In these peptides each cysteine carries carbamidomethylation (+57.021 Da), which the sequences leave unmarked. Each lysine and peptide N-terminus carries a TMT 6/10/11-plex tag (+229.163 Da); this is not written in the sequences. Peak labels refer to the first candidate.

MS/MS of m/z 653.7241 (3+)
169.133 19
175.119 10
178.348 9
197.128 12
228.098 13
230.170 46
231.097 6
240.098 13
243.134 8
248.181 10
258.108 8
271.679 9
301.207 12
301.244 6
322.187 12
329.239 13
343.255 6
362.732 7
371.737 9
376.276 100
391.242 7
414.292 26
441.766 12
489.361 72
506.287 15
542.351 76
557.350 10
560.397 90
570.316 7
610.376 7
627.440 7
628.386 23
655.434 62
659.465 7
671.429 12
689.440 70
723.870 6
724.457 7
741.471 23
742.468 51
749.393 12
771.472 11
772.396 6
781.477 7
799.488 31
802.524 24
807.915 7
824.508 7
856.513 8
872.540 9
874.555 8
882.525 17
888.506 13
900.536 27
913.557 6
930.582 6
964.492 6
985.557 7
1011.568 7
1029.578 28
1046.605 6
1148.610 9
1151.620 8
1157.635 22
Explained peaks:
m/z 376.276: y1+ +K
m/z 489.361: y2+ +L
m/z 560.397: y3+ +A
m/z 689.440: y4+ +E
m/z 802.524: y5+ +L
m/z 930.582: y6+ +Q
m/z 301.207: b1+ +A
m/z 414.292: b2+ +I
m/z 542.351: b3+ +Q
m/z 655.434: b4+ +L
m/z 742.468: b5+ +S
m/z 799.488: b6+ +G
m/z 900.536: b7+ +T
m/z 1029.578: b8+ +E
m/z 1157.635: b9+ +Q
m/z 671.429: y4-H2O+
m/z 913.557: y6-NH3+
m/z 724.457: b5-H2O+
m/z 781.477: b6-H2O+
m/z 882.525: b7-H2O+
m/z 1011.568: b8-H2O+
m/z 627.440: a4+
m/z 872.540: a7+
m/z 231.097: int(TE)
m/z 240.098: int(EQ-H2O)
m/z 243.134: int(LE)
m/z 258.108: int(EQ)
m/z 230.170: cleaved tag
Peptide call: AIQLSGTEQLEALK
Est. probability: 99%
Other contenders: -
PTMs: only the fixed ones
Molecular formula: C81[13C]8H153N19[15N]2O27
Theoretical neutral mass: 1958.1454 Da
Share of listed intensity explained: 70%
Backbone bonds with an ion: 13 of 13
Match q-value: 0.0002
Order not fixed by the main ion series: none

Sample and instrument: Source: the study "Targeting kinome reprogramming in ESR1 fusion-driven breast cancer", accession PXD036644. Species listed for the study: Homo sapiens and Mus musculus. The sample: material: patient-derived xenograft tumor; clinical group: ER-positive breast cancer; fraction: 05. Protease used: trypsin. These are HCD spectra acquired on LTQ Orbitrap.